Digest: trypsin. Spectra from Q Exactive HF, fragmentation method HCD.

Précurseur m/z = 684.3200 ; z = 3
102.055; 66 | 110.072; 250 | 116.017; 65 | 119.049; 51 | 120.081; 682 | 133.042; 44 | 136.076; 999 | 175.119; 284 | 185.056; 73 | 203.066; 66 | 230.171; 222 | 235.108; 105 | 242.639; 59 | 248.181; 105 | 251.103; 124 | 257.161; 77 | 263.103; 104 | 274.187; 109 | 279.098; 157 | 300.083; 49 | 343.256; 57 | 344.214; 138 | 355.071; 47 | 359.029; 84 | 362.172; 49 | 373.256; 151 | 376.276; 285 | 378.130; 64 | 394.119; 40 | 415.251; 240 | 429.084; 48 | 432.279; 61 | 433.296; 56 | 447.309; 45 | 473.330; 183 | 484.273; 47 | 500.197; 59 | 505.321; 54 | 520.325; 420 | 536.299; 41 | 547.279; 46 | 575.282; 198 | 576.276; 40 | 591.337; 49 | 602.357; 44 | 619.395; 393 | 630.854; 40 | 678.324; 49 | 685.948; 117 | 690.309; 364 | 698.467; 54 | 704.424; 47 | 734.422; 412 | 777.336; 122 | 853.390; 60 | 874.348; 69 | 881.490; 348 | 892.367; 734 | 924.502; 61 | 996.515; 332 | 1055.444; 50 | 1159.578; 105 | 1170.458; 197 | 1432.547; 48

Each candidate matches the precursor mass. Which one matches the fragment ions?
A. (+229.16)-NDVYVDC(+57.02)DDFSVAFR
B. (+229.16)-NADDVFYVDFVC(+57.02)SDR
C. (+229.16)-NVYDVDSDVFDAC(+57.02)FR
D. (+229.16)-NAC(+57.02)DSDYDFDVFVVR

(D)
The matched b and y ions number 2 for A, 3 for B, 2 for C and 17 for D.

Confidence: 0.99
Ions assigned:
- immonium F, 120.081
- immonium C(cam), 133.042
- immonium Y, 136.076
- y1, 175.119
- int(DS-H2O), 185.056
- int(DS), 203.066
- intact tag, 230.171
- int(DF-CO), 235.108
- int(DY-CO), 251.103
- y2-NH3, 257.161
- int(DF), 263.103
- y2, 274.187
- int(DY), 279.098
- b1, 344.214
- int(FDV), 362.172
- y3, 373.256
- int(DFD), 378.130
- b2, 415.251
- y4, 520.325
- b3, 575.282
- y5, 619.395
- b4, 690.309
- y6, 734.422
- b5, 777.336
- y7, 881.490
- b6, 892.367
- y8, 996.515
- y9, 1159.578
- b8, 1170.458
- b10, 1432.547